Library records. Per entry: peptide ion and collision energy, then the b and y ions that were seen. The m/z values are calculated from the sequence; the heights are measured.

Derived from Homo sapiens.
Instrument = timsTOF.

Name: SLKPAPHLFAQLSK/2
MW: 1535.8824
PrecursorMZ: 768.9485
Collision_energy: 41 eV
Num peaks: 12
347.229 860 y3+
426.271 999 b4+
475.287 500 y4+
497.308 444 b5+
546.325 842 y5+
693.393 222 y6+
806.477 851 y7+
943.536 278 y8+
1040.589 537 y9+
1190.668 379 b11+
1208.679 435 y11+
1303.752 398 b12+

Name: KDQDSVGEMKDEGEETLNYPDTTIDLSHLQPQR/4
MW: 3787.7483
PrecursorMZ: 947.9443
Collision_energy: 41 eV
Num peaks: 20
400.230 161 y3+
528.289 486 y4+
574.247 308 b5+
617.274 388 b11++
641.373 214 y5+
673.315 89 b6+
681.796 437 b12++
710.306 254 b13++
774.828 999 b14++
778.432 357 y6+
810.921 312 y14++
839.349 401 b15++
859.379 187 b8+
865.464 192 y7+
889.873 254 b16++
892.452 504 y15++
946.415 205 b17++
949.474 593 y16++
1084.968 754 b19++
1093.575 134 y9+

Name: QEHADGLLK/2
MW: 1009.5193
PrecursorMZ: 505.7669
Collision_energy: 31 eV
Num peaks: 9
260.197 562 y2+
430.302 385 y4+
545.329 444 y5+
616.366 540 y6+
638.253 466 b6+
751.337 999 b7+
753.425 511 y7+
864.421 851 b8+
882.468 363 y8+

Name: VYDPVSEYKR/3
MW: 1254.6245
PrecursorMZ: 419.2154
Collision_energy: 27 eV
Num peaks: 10
263.139 535 b2+
303.214 535 y2+
439.740 692 y7++
466.277 435 y3+
497.254 578 y8++
595.320 328 y4+
682.352 757 y5+
781.420 999 y6+
878.473 535 y7+
993.500 293 y8+

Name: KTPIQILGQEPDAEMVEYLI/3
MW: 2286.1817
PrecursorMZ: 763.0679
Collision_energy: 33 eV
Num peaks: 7
490.300 999 b9++
554.822 788 b10++
794.513 568 b7+
851.535 477 b8+
940.477 806 b17++
1022.009 440 b18++
1179.560 348 y10+

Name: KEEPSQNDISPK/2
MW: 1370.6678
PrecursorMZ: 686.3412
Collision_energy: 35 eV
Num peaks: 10
331.198 999 y3+
444.282 655 y4+
673.352 577 y6+
888.442 688 y8+
928.401 566 b8+
985.495 988 y9+
1041.485 500 b9+
1128.517 877 b10+
1225.570 810 b11+
1243.580 366 y11+

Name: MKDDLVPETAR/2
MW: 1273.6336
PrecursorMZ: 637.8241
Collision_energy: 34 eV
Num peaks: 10
490.197 225 b4+
573.299 999 y5+
603.281 428 b5+
672.367 421 y6+
702.349 353 b6+
785.452 406 y7+
799.402 353 b7+
900.479 473 y8+
928.444 323 b8+
1015.505 218 y9+

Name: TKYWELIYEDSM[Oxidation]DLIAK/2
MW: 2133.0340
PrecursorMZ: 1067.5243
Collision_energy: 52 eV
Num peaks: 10
393.213 999 b3+
444.318 891 y4+
579.293 163 b4+
706.380 573 y6+
708.335 186 b5+
793.412 395 y7+
821.419 372 b6+
908.439 178 y8+
934.503 170 b7+
1037.482 511 y9+

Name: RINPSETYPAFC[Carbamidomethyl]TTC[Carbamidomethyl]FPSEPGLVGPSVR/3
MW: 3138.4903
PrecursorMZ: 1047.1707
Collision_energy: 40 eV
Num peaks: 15
384.235 496 b3+
515.294 518 y5+
671.362 999 y13++
751.377 424 y14++
769.359 697 b13++
881.520 187 y9+
961.474 244 b8+
1041.493 172 y19++
1058.526 618 b9+
1090.019 424 y20++
1129.996 589 b19++
1171.551 72 y21++
1341.716 259 y13+
1501.747 251 y14+
1602.794 345 y15+